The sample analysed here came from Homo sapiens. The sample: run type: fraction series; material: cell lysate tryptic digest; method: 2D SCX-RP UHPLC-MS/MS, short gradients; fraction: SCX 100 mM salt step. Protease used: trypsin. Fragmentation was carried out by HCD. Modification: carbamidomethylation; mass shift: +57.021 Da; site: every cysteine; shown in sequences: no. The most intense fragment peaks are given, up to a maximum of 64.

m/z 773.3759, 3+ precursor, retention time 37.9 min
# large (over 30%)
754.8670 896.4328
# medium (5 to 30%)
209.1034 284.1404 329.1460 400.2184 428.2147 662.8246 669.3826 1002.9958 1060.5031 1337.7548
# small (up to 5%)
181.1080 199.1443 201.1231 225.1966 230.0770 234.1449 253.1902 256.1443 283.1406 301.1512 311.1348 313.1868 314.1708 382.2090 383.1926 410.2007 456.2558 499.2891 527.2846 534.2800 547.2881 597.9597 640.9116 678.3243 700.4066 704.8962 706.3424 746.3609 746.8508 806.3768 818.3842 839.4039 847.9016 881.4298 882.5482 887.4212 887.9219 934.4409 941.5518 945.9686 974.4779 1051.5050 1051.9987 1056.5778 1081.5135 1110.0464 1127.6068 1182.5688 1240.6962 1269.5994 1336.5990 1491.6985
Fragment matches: 456.2558 is y4, 534.2800 is y10^2, 662.8246 is y12^2, 706.3424 is y13^2, 754.8670 is y14^2, 847.9016 is y15^2, 896.4328 is y16^2, 945.9686 is y17^2, 974.4779 is y18^2, 1002.9958 is y19^2, 1060.5031 is y20^2, 1110.0464 is y21^2, 199.1443 is b2, 314.1708 is b3, 428.2147 is b5, 527.2846 is b6, 1491.6985 is y14-NH3, 746.3609 is y14-NH3^2, 887.4212 is y16-H2O^2, 887.9219 is y16-NH3^2, 1051.5050 is y20-H2O^2, 1051.9987 is y20-NH3^2, 410.2007 is b5-H2O, 400.2184 is a5, 499.2891 is a6, 230.0770 is N[+0.9840]GG internal, 256.1443 is PW-CO internal, 284.1404 is PW internal, 329.1460 is VN[+0.9840]GG internal
ID: VVN[+0.9840]GGVPWPSPCPSPSSRPPSR - 0.90
Monoisotopic mass: 2317.1274 Da
Bonds covered: 12 of 21
From protein: Ataxin-2 (ATXN2, Q99700)
Observed mass: 2317.106 Da